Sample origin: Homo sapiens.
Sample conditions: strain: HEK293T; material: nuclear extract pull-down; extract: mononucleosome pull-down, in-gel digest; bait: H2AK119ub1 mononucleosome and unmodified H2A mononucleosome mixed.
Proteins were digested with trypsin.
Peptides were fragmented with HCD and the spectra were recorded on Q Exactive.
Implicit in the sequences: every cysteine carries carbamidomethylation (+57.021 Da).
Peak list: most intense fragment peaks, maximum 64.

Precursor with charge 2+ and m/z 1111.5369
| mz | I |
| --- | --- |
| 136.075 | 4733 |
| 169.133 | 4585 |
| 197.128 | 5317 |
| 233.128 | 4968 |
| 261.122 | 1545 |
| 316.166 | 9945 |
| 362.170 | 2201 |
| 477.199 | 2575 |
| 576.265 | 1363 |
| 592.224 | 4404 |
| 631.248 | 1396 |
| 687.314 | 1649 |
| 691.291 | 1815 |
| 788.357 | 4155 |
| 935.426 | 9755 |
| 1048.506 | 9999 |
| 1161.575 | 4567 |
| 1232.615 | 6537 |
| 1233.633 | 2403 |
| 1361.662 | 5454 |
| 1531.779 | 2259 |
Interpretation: VPYTDDGLEAIIFTAQGDMR[Label:13C(6)15N(4)] (0.99)
Monoisotopic mass: 2221.0601 Da; Explained intensity: 91%; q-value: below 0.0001; From protein: Replication factor C subunit 2 (RFC2, P35250); Order not shown by the fragments: V1-P2, Y3-D5, G7-L8, A10-I11, A15-D18, M19-R20
Matched peaks: 136.08 is imm(Y); 169.13 is a2; 197.13 is b2; 233.13 is PY-CO internal; 261.12 is PY internal; 316.17 is y2; 362.17 is PYT internal; 477.20 is PYTD internal; 576.27 is b5; 592.22 is PYTDD internal; 687.31 is y6; 691.29 is b6; 788.36 is y7; 935.43 is y8; 1048.51 is y9; 1232.62 is y11; 1361.66 is y12; 1531.78 is y14